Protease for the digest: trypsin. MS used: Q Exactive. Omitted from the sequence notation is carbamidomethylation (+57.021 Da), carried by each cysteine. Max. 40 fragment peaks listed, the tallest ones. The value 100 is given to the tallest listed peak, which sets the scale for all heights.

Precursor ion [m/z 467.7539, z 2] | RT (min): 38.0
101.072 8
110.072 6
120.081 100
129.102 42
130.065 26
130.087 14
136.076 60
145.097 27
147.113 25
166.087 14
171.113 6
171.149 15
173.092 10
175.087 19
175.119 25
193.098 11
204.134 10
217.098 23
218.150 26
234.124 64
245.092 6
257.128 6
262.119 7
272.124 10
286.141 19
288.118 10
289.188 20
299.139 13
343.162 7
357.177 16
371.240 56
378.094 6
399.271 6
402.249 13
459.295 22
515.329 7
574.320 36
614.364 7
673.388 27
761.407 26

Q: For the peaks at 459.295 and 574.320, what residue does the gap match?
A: The spacing of 115.025 matches aspartate (D), whose residue mass is 115.027.

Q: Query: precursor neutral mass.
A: By the relation M = (m/z − 1.00728) × 2, M is 933.493 Da.

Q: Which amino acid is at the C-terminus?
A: K, that is, lysine.

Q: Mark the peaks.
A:
120.081: imm F
129.102: y(1)-18
130.087: y(1)-17
147.113: y(1)
171.113: GL internal
218.150: y(2)
234.124: a(2)
245.092: b(2)-17
262.119: b(2)
272.124: VDG internal
286.141: DGL internal
289.188: y(3)
357.177: DGLA internal
459.295: y(5)
574.320: y(6)
673.388: y(7)

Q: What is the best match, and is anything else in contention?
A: NFVDGLAAK (confidence 0.99)

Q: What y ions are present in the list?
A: y1, y2, y3, y5, y6 and y7.

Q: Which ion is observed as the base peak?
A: Assignment for m/z 120.081: imm F, i.e. the immonium ion of phenylalanine.